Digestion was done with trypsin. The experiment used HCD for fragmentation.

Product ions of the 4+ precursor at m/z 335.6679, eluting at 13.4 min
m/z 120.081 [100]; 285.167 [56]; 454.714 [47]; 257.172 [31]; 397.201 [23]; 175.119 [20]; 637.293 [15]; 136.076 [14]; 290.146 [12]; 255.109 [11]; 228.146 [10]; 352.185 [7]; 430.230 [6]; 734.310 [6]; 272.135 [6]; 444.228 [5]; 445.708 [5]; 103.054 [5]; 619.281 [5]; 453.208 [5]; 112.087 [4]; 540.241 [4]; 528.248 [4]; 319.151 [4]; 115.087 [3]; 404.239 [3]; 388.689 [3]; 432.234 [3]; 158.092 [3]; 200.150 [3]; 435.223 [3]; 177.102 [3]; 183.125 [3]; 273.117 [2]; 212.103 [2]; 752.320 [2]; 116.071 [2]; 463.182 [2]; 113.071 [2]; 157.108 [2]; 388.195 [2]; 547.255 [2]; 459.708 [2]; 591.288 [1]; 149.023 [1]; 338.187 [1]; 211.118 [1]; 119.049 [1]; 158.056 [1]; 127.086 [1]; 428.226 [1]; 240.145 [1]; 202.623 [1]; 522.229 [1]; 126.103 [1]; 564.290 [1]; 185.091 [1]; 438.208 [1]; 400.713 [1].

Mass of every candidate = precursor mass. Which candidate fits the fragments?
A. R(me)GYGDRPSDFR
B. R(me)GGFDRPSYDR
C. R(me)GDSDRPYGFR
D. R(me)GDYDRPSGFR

B

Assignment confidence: secure
Peak labels:
y1: 175.119
y2: 290.146
y3: 453.208
y4: 540.241
y5: 637.293
y5++: 319.151
y6++: 397.201
y7++: 454.714
y8++: 528.248
b2: 228.146
b3: 285.167
b4: 432.234
b6++: 352.185
b7++: 400.713
b8++: 444.228
y1-H2O: 157.108
y1-NH3: 158.092
y2-H2O: 272.135
y2-NH3: 273.117
y4-H2O: 522.229
y5-H2O: 619.281
y6-H2O++: 388.195
y6-NH3++: 388.689
y7-H2O++: 445.708
b2-NH3: 211.118
b8-H2O++: 435.223
a2: 200.150
a3: 257.172
a4: 404.239
internal PS: 185.091
internal PSYD: 463.182
immonium R-NH3: 112.087
immonium F: 120.081
immonium Y: 136.076